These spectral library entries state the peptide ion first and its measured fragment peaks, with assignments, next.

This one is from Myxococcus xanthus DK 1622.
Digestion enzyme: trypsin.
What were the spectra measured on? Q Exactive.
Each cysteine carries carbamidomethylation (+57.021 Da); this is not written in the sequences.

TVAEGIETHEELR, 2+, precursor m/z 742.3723
110.071	7	imm(H)
129.102	4	?
136.075	3	?
143.118	4	internal-VA-CO
171.111	4	internal-VA
173.129	100	a2
175.119	23	y1
201.087	10	internal-AE
201.123	62	b2
215.140	4	?
258.108	11	internal-AEG
272.159	23	b3
276.167	3	?
288.203	14	y2
300.155	4	internal-VAE
303.177	9	?
343.199	5	?
401.202	3	b4
417.247	4	y3
419.758	3	?
440.213	4	b5-H2O
458.227	4	b5
542.274	13	y9++
546.288	10	y4
567.297	3	?
597.794	4	y10-H2O++
606.799	4	y10++
642.314	35	y11++
683.347	19	y5
712.862	3	?
725.360	3	?
784.395	21	y6
913.438	46	y7
1026.524	10	y8
1083.546	40	y9
1212.583	20	y10
1213.565	4	?
1283.623	53	y11
Est. probability: 0.99

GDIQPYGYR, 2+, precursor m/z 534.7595
84.045	8	imm(Q-NH3)
84.081	2	?
86.097	100	imm(L/I)
89.071	1	?
101.071	16	imm(Q)
102.055	1	?
110.072	6	?
112.087	1	imm(R-NH3)
115.087	8	?
120.081	3	?
127.050	3	?
129.102	7	?
131.118	6	?
136.076	7	imm(Y)
141.102	1	?
143.081	6	?
145.061	2	a2
147.113	1	?
158.092	2	y1-NH3
169.097	2	?
169.134	3	?
173.055	4	b2
175.119	10	y1
183.113	1	?
191.118	2	?
197.129	2	?
201.123	4	?
204.134	1	?
209.092	2	?
221.093	1	internal-YG
225.123	1	?
233.128	3	internal-PY-CO
240.134	8	?
242.150	13	internal-IQ
251.067	2	?
258.145	5	a3
261.124	1	internal-PY
268.129	2	b3-H2O
275.170	1	?
285.156	2	?
286.139	13	b3
288.203	2	?
303.166	4	?
318.145	2	internal-PYG
324.155	2	?
328.163	3	y5++
338.183	1	y2
378.179	2	y3-NH3
383.187	9	?
395.204	6	y3
420.241	1	?
443.261	4	?
453.209	1	?
514.300	2	?
558.267	5	y4
566.821	2	?
603.347	1	?
613.368	3	?
637.310	2	?
638.294	4	y5-NH3
655.320	77	y5
765.368	2	?
766.352	7	y6-NH3
783.378	8	y6
Est. probability: 0.99

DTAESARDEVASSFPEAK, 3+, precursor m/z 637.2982
132.081	43	?
136.076	21	?
141.066	20	?
144.066	50	?
147.113	34	y1
157.133	16	?
159.077	10	?
159.091	12	?
167.082	14	?
173.092	9	?
175.119	24	?
185.128	16	?
187.087	25	?
189.087	71	a2
199.071	68	b2-H2O
199.108	9	?
200.140	10	y2-H2O
201.088	14	?
201.123	12	y2-NH3
212.103	59	?
216.114	65	?
217.082	45	b2
218.150	49	y2
227.102	31	?
230.113	27	?
242.114	9	?
244.110	49	?
246.156	21	?
270.108	44	b3-H2O
288.120	9	b3
298.140	24	internal-PEA
303.113	9	?
315.203	14	?
343.199	22	?
373.208	69	?
444.246	92	y4
541.807	24	?
559.295	28	?
591.310	16	y5
600.314	9	?
674.317	9	?
677.365	53	?
678.349	26	y6
726.367	12	?
734.879	100	?
747.365	38	y14++
759.325	16	?
765.379	38	y7
784.412	76	?
789.340	21	?
802.882	9	y15-H2O++
811.886	31	y15++
836.414	39	y8
840.960	11	?
847.404	56	y16++
858.399	11	?
900.376	11	?
975.398	51	b9
1031.441	24	?
1032.424	39	?
1074.473	15	b10
1179.537	10	?
1222.578	9	?
1250.551	12	?
Est. probability: 0.99

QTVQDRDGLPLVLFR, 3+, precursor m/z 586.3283
129.102	33	?
130.086	9	?
136.076	8	?
140.070	18	?
143.118	10	internal-GL-CO
147.113	11	?
171.113	7	internal-GL
175.119	46	y1
183.149	45	internal-LP-CO
184.108	25	?
185.092	18	?
194.092	7	?
199.181	40	?
201.123	8	internal-TV
202.119	8	a2
211.144	39	internal-LP
212.103	21	b2-H2O
213.087	8	b2-NH3
217.135	8	?
227.175	17	?
230.114	7	b2
233.165	10	?
245.129	8	?
272.136	11	internal-DR
284.197	12	?
294.145	10	?
305.156	10	?
310.212	17	internal-PLV
311.171	7	b3-H2O
322.188	12	y2
355.683	8	b6-H2O++
364.687	28	b6++
372.742	48	y6++
377.202	11	?
404.191	9	?
413.196	65	b7-H2O++
435.271	38	y3
441.706	8	b8-H2O++
515.222	9	internal-QDRD
534.340	85	y4
580.325	48	p-H2O+++
593.363	10	y10++
614.289	14	?
647.424	54	y5
650.870	9	y11++
660.391	9	?
711.345	7	b6-NH3
714.902	21	y12++
715.414	16	?
744.477	100	y6
764.437	39	y13++
775.418	21	?
814.957	16	y14++
826.368	12	b7-NH3
855.398	8	?
883.390	51	b8-NH3
911.448	14	?
914.582	62	y8
945.525	27	?
968.478	34	?
983.602	8	?
985.509	9	?
996.474	49	b9-NH3
1013.487	9	?
Est. probability: 0.99